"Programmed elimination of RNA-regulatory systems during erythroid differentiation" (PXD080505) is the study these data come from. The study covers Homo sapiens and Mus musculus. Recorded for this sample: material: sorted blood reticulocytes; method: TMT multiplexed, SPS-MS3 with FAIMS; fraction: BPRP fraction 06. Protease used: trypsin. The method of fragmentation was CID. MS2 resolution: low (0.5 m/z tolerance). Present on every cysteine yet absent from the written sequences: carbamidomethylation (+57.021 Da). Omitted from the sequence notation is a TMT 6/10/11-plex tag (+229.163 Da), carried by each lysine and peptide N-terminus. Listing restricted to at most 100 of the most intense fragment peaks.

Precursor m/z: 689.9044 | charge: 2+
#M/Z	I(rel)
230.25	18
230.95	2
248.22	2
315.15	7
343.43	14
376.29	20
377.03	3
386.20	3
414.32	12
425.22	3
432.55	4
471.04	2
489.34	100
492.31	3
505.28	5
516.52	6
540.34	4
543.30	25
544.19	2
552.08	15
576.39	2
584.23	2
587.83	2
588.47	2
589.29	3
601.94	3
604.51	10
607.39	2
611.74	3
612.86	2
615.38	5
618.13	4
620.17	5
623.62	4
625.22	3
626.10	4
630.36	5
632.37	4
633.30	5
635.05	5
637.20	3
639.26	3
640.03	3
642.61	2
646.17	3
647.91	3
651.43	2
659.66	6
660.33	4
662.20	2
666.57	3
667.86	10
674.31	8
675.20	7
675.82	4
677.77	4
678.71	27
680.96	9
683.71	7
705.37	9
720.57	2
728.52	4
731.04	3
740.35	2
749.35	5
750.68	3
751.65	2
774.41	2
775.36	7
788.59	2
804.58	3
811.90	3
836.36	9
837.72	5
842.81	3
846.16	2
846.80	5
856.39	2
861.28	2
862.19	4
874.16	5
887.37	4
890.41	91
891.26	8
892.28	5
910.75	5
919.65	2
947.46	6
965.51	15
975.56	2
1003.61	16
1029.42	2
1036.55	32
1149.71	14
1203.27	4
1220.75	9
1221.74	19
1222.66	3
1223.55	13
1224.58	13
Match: IAEMTDIK 0.99
Mods: only the fixed ones; Precursor mass error: -0.1 ppm; Cleavages seen: 7 of 7; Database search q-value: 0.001; Measured neutral mass: 1377.794 Da; Residues the ladder does not order: none
Labelled peaks: [(376.29, "y(1)"), (489.34, "y(2)"), (604.51, "y(3)"), (705.37, "y(4)"), (836.36, "y(5)"), (965.51, "y(6)"), (1036.55, "y(7)"), (343.43, "b(1)"), (414.32, "b(2)"), (543.30, "b(3)"), (674.31, "b(4)"), (775.36, "b(5)"), (890.41, "b(6)"), (1003.61, "b(7)"), (947.46, "y(6)-H2O"), (386.20, "a(2)"), (975.56, "a(7)"), (680.96, "parent-H2O++"), (544.19, "b(3) isotope"), (891.26, "b(6) isotope")]